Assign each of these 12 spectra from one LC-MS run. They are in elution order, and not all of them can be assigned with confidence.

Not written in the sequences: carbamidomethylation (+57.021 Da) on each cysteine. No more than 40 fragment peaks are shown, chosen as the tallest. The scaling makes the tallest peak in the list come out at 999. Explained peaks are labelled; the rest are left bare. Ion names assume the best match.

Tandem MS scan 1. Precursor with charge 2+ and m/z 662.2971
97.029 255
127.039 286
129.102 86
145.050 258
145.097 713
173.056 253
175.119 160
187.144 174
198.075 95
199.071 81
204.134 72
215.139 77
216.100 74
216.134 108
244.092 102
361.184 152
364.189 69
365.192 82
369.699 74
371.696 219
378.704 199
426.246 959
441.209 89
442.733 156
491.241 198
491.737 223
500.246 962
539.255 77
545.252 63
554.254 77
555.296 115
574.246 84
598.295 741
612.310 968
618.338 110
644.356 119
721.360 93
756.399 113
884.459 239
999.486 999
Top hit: none found
Measured neutral mass: 1322.580 Da

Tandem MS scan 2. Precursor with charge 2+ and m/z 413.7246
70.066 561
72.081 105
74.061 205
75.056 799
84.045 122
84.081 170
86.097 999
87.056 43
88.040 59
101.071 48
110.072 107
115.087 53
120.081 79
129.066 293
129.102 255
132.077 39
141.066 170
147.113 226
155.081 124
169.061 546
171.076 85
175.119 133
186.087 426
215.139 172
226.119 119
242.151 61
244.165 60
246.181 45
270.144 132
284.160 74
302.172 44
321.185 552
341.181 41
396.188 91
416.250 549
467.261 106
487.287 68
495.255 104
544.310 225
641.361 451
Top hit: none found
Measured neutral mass: 825.435 Da

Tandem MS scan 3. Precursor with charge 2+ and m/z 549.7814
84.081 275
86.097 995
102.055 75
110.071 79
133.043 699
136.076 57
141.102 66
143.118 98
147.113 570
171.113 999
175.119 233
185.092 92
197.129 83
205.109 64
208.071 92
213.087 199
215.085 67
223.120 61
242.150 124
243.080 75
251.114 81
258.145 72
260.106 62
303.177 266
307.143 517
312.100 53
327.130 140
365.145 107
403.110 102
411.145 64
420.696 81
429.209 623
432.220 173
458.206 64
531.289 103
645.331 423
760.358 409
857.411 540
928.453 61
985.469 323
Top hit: unknown
Measured neutral mass: 1097.548 Da

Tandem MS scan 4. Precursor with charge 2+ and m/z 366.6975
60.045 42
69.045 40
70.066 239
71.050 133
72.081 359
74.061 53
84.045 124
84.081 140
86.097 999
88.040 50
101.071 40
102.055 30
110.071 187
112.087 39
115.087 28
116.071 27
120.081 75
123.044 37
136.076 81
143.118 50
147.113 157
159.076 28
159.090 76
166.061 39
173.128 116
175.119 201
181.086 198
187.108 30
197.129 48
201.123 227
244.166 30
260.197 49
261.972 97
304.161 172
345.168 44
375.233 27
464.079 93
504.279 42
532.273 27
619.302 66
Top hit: no reliable match
Measured neutral mass: 731.380 Da

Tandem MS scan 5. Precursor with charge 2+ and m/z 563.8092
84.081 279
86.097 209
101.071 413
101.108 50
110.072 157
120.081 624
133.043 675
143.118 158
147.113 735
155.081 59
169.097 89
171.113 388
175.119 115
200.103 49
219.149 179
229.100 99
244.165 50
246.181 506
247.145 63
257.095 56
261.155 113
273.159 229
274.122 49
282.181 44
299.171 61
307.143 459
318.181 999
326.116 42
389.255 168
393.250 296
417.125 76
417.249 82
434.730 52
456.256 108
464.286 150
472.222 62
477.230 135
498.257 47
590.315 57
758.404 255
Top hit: no peptide assigned
Measured neutral mass: 1125.604 Da

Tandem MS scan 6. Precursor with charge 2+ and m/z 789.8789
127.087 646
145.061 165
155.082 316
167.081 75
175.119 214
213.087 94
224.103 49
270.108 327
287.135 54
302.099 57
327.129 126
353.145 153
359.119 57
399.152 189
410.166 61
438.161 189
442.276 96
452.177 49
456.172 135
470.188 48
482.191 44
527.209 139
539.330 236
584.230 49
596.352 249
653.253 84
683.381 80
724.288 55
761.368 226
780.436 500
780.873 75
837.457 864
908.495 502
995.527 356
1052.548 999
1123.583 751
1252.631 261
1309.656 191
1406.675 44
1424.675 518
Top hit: unidentified
Measured neutral mass: 1577.743 Da

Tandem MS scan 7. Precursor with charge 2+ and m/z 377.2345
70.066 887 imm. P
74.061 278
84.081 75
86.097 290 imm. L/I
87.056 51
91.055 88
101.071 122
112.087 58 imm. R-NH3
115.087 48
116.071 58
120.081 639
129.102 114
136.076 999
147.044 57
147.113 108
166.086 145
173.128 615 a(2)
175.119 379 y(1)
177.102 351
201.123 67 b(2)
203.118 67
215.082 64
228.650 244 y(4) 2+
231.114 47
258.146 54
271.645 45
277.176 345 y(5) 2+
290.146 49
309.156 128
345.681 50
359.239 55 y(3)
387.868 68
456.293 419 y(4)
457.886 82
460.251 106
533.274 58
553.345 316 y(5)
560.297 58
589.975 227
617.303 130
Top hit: SLPPIAR (prob. 40%)
Measured neutral mass: 752.454 Da

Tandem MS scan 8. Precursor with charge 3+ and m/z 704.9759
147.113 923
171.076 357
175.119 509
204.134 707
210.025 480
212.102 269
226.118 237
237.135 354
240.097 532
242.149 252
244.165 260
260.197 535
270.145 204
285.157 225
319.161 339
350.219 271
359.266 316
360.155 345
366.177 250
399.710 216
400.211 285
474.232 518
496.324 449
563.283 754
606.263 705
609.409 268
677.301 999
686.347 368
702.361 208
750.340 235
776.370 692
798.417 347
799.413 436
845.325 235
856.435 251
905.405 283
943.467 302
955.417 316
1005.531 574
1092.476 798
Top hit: no reliable match
Measured neutral mass: 2111.906 Da

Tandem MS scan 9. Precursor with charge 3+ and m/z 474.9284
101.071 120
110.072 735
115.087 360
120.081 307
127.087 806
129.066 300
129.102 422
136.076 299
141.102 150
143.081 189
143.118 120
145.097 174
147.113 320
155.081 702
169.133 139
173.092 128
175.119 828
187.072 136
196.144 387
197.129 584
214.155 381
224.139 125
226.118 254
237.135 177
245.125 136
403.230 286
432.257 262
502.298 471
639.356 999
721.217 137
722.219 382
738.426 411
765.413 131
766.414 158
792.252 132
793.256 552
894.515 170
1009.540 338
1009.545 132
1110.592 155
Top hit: none found
Measured neutral mass: 1421.763 Da

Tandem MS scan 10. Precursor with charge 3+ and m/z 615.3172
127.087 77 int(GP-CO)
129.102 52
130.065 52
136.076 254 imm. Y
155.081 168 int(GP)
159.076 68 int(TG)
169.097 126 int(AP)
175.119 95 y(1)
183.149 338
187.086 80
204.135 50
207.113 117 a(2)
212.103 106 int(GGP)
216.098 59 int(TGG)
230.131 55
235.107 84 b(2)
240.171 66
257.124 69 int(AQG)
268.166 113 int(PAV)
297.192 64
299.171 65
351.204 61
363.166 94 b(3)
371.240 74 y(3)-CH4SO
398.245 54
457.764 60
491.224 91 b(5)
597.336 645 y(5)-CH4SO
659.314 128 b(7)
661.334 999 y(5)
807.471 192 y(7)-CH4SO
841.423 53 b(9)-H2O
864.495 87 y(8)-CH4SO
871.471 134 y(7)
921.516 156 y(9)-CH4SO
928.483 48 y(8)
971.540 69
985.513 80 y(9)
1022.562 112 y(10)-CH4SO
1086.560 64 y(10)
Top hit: YAQGAPAVTGGPIPEM[Oxidation]LR (prob. 99%)
Modified residues: oxidation on M16; Matched intensity: 80%; Bonds covered: 10 of 17; Measured neutral mass: 1842.930 Da

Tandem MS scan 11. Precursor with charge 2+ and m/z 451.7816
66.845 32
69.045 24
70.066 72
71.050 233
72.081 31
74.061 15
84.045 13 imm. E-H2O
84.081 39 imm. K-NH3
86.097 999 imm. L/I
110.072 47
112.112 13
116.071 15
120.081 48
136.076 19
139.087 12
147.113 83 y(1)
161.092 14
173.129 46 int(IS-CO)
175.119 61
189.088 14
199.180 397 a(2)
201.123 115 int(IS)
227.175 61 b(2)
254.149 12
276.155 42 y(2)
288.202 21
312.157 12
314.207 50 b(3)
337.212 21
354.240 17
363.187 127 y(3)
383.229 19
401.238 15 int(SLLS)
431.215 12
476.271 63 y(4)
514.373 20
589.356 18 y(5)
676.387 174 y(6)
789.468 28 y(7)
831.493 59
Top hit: LISLLSEK (prob. 98%)
Modified residues: none; Matched intensity: 73%; Bonds covered: 7 of 7; Taxon: Canis lupus; Measured neutral mass: 901.549 Da

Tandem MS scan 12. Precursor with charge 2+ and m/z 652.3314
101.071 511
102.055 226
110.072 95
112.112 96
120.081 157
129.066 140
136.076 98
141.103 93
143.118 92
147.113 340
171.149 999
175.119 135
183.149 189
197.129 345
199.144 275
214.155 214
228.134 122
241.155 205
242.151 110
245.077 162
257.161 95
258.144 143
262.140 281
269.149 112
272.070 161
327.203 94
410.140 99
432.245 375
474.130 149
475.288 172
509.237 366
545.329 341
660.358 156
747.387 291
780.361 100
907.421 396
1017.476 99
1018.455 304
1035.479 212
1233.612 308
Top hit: no confident match
Measured neutral mass: 1302.648 Da

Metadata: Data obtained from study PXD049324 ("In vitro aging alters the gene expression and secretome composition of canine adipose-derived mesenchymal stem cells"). Organism of origin: Canis lupus familiaris. The study asks how in vitro aging (serial passaging) of canine adipose-derived mesenchymal stem cells changes their gene expression and secretome. Conditioned serum-free medium was collected from cells of six donors at passages 3 and 6 and analysed by LC-MS/MS proteomics. Proteins were proteolysed with trypsin. Instrument = Q Exactive Plus.